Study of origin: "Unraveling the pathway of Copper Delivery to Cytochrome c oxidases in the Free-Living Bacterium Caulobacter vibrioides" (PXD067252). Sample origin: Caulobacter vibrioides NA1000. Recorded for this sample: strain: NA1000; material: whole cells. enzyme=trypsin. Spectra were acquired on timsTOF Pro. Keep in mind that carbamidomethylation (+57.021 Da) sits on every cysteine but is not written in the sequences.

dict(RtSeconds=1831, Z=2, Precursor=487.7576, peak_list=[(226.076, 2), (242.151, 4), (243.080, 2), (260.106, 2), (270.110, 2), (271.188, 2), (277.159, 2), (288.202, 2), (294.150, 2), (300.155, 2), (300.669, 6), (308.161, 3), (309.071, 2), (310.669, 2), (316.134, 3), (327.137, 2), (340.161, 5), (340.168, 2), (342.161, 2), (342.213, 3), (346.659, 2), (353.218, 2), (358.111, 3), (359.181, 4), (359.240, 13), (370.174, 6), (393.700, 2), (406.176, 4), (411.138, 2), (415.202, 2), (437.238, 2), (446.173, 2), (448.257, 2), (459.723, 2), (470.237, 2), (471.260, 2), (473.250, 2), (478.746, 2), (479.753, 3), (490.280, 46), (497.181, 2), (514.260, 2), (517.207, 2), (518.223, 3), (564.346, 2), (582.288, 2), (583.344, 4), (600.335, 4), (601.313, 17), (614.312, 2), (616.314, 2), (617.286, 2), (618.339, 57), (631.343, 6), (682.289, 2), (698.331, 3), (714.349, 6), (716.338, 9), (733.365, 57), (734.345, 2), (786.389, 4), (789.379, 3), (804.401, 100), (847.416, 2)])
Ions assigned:
242.151	b3
260.106	int QM
288.202	y2
300.155	int LAD
342.213	y3-NH3
359.240	y3
393.700	y7-H2O^2
446.173	int ADQM
473.250	y4-NH3
490.280	y4
601.313	y5-NH3
618.339	y5
716.338	y6-NH3
733.365	y6
786.389	y7-H2O
804.401	y7
Rank 1: GLADQMALR
Est. probability: 99%
Mods: none | Chemical formula: C40H71N13O13S | Mass error: -0.9 ppm | Intensity explained: 72% | Backbone bonds with an ion: 6 of 8 | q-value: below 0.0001 | Source protein: Cobaltochelatase subunit CobT (CCNA_00708, A0A0H3C7M1) | Position in protein: 64-72 | Species: Caulobacter vibrioides